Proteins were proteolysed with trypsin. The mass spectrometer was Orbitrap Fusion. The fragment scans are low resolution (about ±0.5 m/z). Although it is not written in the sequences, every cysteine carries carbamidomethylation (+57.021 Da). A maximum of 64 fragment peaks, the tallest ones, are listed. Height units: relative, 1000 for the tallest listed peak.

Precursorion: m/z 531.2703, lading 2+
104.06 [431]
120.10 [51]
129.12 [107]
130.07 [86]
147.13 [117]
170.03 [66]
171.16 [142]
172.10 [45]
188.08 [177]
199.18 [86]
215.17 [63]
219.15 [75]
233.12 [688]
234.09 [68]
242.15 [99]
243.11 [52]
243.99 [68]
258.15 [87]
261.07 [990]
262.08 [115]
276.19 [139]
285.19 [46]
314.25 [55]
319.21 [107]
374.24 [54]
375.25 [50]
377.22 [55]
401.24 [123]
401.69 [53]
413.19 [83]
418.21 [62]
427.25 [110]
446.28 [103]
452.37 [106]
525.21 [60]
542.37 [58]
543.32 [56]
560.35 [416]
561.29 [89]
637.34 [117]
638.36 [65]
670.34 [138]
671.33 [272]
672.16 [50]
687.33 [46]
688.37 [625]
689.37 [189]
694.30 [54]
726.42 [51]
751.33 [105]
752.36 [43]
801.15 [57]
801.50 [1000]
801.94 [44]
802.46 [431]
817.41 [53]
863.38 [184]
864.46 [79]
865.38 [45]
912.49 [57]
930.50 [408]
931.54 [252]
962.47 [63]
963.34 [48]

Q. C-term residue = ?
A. K, lysine.

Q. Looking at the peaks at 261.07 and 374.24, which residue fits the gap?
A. Measured gap 113.17 versus residue mass 113.08: a match to leucine or isoleucine (L/I).

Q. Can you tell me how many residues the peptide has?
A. The peptide is 9 residues long.

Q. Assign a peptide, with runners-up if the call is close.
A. MEIQNAVEK
Chance of being right: 99%
Not ruled out: none found

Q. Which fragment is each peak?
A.
129.12 y1-H2O
147.13 y1
233.12 a2
258.15 y2-H2O
261.07 b2
276.19 y2
374.24 b3
375.25 y3
401.24 y7²⁺
446.28 y4
542.37 y5-H2O
560.35 y5
561.29 y5+i
670.34 b6-NH3 or y6-H2O
671.33 y6-NH3
672.16 y6-NH3+i
687.33 b6
688.37 y6
689.37 y6+i
801.50 y7
912.49 y8-H2O
930.50 y8
931.54 y8+i

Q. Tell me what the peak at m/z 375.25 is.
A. That peak, m/z 375.25, is y3: the last 3 residues (VEK), charge 1+.

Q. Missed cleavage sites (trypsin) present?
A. No site was missed.